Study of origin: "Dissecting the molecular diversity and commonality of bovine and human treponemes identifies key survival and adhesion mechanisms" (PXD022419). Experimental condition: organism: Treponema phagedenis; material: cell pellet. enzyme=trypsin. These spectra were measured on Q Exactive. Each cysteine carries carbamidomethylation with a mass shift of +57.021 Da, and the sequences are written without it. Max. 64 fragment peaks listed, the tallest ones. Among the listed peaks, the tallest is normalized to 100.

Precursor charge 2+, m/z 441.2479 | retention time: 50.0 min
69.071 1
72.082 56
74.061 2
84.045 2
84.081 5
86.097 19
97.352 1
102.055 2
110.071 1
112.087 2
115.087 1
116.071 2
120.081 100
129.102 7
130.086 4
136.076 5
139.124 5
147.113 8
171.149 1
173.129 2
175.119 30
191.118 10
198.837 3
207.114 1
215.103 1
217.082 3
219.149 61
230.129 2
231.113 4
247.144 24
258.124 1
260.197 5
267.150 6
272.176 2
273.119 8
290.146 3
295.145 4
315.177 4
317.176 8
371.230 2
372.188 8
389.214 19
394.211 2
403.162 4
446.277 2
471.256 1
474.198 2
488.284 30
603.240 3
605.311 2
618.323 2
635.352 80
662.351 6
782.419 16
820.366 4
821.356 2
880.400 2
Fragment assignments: 175.119 -> y1 +R | 290.146 -> y2 +D | 389.214 -> y3 +V | 488.284 -> y4 +V | 635.352 -> y5 +F | 782.419 -> y6 +F | 247.144 -> b2 +VF | 394.211 -> b3 +F | 273.119 -> y2-NH3 | 372.188 -> y3-NH3 | 471.256 -> y4-NH3 | 618.323 -> y5-NH3 | 219.149 -> a2 | 215.103 -> internal-VD | 267.150 -> internal-FF-CO | 295.145 -> internal-FF | 72.082 -> imm. V | 112.087 -> imm. R-NH3 | 120.081 -> imm. F
Best candidate: VFFVVDR 99%
PTMs: none | Molecular formula: C43H64N10O10 | Monoisotopic mass: 880.4807 Da | Share of listed intensity explained: 76% | Observed mass: 880.481 Da | Residues the ladder does not order: none